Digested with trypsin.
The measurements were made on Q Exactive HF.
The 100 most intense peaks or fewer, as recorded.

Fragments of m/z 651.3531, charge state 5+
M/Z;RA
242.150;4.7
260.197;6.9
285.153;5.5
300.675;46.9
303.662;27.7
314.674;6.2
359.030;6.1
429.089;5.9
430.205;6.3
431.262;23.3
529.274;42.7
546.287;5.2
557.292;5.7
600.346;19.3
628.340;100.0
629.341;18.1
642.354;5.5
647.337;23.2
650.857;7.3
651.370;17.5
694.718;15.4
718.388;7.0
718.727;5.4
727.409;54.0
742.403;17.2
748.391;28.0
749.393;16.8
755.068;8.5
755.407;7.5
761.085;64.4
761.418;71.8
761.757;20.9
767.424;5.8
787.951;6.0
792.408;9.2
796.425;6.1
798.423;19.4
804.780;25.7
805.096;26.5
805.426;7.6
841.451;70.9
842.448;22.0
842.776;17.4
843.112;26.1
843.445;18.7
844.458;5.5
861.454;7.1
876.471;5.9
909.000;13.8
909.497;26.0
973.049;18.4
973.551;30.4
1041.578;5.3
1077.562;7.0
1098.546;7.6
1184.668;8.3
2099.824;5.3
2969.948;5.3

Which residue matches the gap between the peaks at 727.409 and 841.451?
The gap comes to 114.042. The residue that fits is asparagine (N), residue mass 114.043.

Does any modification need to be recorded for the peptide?
No, nothing to report.

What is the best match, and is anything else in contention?
ASDRVVVNMGAAHKNQAYRPLLLTTDNGIK - 0.99

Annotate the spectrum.
628.340 b6
761.418 y21³⁺ 13C
841.451 b8
761.085 y21³⁺
727.409 b7
529.274 b5
973.551 y17²⁺ 13C
748.391 y7
909.497 y16²⁺ 13C
431.262 y4
647.337 y6
842.448 b8 13C
761.757 y21³⁺ 13C2
600.346 a6
843.445 b8 13C2
973.049 y17²⁺
629.341 b6 13C
749.393 y7 13C
694.718 y18³⁺
909.000 y16²⁺
260.197 y2
430.205 b4
314.674 b6²⁺
787.951 y14²⁺
1041.578 y18²⁺
546.287 y5

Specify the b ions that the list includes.
b4, b5, b6, b7 and b8.

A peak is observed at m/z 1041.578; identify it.
m/z 1041.578 is identified as y18²⁺, representing the last 18 residues (HKNQAYRPLLLTTDNGIK), charge 2+.

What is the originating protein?
Glucosyltransferase-I (gtfB, P08987), residues 721 to 750; number of other genes with the same peptide: 1.

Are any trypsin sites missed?
Count: 2. Location: after R4 and K14.